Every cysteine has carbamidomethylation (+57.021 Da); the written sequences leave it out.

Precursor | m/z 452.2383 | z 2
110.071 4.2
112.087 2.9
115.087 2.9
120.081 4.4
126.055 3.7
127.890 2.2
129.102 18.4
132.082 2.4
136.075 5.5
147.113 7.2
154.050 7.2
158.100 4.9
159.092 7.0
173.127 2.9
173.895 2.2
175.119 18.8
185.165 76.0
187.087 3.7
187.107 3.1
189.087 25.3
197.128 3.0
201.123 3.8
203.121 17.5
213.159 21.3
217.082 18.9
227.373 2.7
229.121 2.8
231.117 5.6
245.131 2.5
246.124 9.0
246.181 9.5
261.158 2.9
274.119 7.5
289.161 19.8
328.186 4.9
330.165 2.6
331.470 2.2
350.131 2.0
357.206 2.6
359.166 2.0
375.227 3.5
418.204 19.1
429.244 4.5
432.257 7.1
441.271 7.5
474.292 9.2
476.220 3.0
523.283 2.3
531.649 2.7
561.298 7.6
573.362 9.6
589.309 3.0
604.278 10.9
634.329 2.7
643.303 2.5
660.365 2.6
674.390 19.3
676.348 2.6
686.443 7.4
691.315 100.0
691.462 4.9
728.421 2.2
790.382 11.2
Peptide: LVSWEGGR, 99%
Calculated monoisotopic mass: 902.4610 Da | Intensity explained: 52% | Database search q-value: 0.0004 | Protein: Ribitol 5-phosphate transferase FKRP (FKRP, Q9H9S5) | Position in protein: 276-283 | Measured neutral mass: 902.462 Da | Order not shown by the fragments: none
Matched peaks:
ion	m/z
imm R-NH3	112.087
imm W	159.092
y1	175.119
a2	185.165
internal-VS	187.107
b2	213.159
internal-SW-CO	246.124
internal-SW	274.119
y3	289.161
y4	418.204
y5	604.278
y6	691.315
y7	790.382

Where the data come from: Derived from Homo sapiens. Experimental condition: strain: ARPE-19; material: late endosomes; genotype: wild type. Protease used: trypsin. The mass spectrometer used for acquisition was Q Exactive HF.